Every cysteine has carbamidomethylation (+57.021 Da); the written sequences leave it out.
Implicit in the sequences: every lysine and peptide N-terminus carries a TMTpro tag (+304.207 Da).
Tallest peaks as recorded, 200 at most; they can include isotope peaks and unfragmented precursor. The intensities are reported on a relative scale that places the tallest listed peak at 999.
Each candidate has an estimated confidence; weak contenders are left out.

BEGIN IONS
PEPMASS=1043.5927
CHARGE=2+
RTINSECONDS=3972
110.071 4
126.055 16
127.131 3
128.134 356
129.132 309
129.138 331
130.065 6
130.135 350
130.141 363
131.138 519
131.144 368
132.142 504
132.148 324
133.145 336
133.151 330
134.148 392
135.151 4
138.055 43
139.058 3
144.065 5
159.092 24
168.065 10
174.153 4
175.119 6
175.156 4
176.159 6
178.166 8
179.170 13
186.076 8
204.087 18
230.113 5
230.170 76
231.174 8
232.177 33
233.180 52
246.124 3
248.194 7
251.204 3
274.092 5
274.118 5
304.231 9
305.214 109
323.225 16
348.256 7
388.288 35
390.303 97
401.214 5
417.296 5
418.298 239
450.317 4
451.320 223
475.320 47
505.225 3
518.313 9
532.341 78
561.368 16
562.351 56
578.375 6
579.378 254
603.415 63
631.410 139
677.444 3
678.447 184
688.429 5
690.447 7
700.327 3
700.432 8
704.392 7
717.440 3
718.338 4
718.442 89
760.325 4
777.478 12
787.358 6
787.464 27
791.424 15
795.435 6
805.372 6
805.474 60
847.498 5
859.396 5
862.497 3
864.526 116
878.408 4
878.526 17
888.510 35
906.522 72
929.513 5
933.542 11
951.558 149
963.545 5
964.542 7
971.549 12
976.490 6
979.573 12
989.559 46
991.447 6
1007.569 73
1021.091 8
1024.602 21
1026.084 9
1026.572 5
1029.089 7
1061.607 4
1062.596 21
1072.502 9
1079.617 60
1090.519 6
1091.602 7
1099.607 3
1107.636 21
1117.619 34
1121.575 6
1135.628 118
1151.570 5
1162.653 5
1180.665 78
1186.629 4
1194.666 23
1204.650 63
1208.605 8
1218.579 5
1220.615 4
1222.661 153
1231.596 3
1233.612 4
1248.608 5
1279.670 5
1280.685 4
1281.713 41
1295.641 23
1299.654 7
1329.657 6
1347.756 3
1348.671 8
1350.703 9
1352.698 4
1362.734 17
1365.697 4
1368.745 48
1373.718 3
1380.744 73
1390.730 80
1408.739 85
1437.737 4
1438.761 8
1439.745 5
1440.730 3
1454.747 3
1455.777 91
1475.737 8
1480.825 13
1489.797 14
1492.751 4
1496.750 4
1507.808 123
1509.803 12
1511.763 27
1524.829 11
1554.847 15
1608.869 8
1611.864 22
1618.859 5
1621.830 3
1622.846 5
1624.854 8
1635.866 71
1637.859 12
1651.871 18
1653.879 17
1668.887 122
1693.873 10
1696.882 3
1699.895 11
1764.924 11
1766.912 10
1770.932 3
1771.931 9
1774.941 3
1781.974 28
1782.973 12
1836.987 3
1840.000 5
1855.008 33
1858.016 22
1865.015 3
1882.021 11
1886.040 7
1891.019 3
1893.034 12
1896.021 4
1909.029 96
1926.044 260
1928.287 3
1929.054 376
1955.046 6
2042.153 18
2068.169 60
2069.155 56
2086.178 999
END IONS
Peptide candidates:
  IGGVSSTTQSWVQK (high, 99%)
Modified residues: only the fixed ones | Elemental formula: C80[13C]14H154N20[15N]4O28 | Intensity explained: 82% | Bond coverage: 13 of 13 | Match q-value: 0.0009 | Neutral mass: 2085.171 Da | Specificity: one end was not made by the enzyme | Residues whose order the peaks leave open: none
Fragment ions: 127.131 [reporter]; 128.134 [reporter]; 129.132 [reporter]; 129.138 [reporter]; 130.135 [reporter]; 130.141 [reporter]; 131.138 [reporter]; 131.144 [reporter]; 132.142 [reporter]; 132.148 [reporter]; 133.145 [reporter]; 133.151 [reporter]; 134.148 [reporter]; 135.151 [reporter]; 159.092 [immonium W]; 230.113 [internal TQ]; 246.124 [internal SW-CO]; 274.118 [internal SW]; 305.214 [whole tag]; 390.303 [a1]; 418.298 [b1]; 451.320 [y1]; 475.320 [b2]; 532.341 [b3]; 561.368 [y2-H2O]; 562.351 [y2-NH3]; 579.378 [y2]; 603.415 [a4]; 631.410 [b4]; 678.447 [y3]; 690.447 [a5]; 700.432 [b5-H2O]; 718.442 [b5]; 777.478 [a6]; 787.464 [b6-H2O]; 805.474 [b6]; 847.498 [y4-NH3]; 864.526 [y4]; 878.526 [a7]; 888.510 [b7-H2O]; 906.522 [b7]; 933.542 [y5-H2O]; 951.558 [y5]; 979.573 [a8]; 989.559 [b8-H2O]; 1007.569 [b8]; 1061.607 [y6-H2O]; 1062.596 [y6-NH3]; 1079.617 [y6]; 1107.636 [a9]; 1117.619 [b9-H2O]; 1135.628 [b9]; 1162.653 [y7-H2O]; 1180.665 [y7]; 1194.666 [a10]; 1204.650 [b10-H2O]; 1222.661 [b10]; 1281.713 [y8]; 1368.745 [y9]; 1380.744 [a11]; 1390.730 [b11-H2O]; 1408.739 [b11]; 1438.761 [y10-NH3]; 1455.777 [y10]; 1489.797 [b12-H2O]; 1507.808 [b12]; 1554.847 [y11]; 1611.864 [y12]; 1635.866 [b13]; 1651.871 [y13-NH3]; 1668.887 [y13]; 2086.178 [parent]

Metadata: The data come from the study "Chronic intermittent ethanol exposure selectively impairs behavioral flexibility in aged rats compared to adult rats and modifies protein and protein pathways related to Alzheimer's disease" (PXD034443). Organism of origin: Rattus norvegicus. Conditions of this sample: material: hippocampus; time: aged (70 weeks old at start); tmt mix: ethanol gavage and water gavage rats; fraction: 14. enzyme=trypsin. Recorded on Q Exactive HF.